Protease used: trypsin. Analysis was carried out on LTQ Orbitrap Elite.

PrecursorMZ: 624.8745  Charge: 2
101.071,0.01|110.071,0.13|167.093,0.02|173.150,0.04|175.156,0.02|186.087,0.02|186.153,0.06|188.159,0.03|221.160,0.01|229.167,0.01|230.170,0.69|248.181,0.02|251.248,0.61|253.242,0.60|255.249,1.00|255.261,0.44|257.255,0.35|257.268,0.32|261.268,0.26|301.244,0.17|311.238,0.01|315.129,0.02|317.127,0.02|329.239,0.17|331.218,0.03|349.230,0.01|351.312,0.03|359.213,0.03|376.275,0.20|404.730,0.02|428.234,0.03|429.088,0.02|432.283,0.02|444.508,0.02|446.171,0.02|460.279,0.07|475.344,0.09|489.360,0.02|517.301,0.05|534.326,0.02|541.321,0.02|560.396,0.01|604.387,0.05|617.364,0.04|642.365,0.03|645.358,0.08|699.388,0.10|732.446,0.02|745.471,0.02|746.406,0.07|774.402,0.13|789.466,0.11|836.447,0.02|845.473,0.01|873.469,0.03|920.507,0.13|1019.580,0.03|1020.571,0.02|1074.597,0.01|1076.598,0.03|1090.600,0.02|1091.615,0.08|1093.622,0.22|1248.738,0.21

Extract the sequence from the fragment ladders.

The precursor is at m/z 624.8745, its charge is 2+, and its neutral mass is 1247.734 Da.

The y ladder begins at 19.018 (water plus a proton) and is read from the C-terminus:
y1 376.275: +357.257 = K(+229.16)
y2 475.344: +99.069 = V
y3 604.387: +129.043 = E
y4 732.446: +128.059 = Q
y5 789.466: +57.020 = G
y6 920.507: +131.041 = M
From: last y ion; to: whole peptide (MH+); difference: 328.23 = V with the terminal +229.16

From the N-terminus, the b series, with one proton (1.007) as its origin:
b1 329.239: +328.232 = V with the terminal +229.16
b2 460.279: +131.040 = M
b3 517.301: +57.022 = G
b4 645.358: +128.057 = Q
b5 774.402: +129.044 = E
b6 873.469: +99.067 = V
Gap between the last b ion and the whole peptide (MH+, less water): 357.26 = K(+229.16)

Peptide match (tmt)-VMGQEVK(tmt); calc. mass 1247.731 Da.

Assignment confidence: 0.99
Labelled peaks: {"101.071": "immonium Q", "230.170": "tag ion", "301.244": "a1+", "329.239": "b1+", "376.275": "y1+", "432.283": "a2+", "460.279": "b2+", "475.344": "y2+", "517.301": "b3+", "604.387": "y3+", "617.364": "a4+", "645.358": "b4+", "732.446": "y4+", "746.406": "a5+", "774.402": "b5+", "789.466": "y5+", "845.473": "a6+", "873.469": "b6+", "920.507": "y6+", "1248.738": "precursor+"}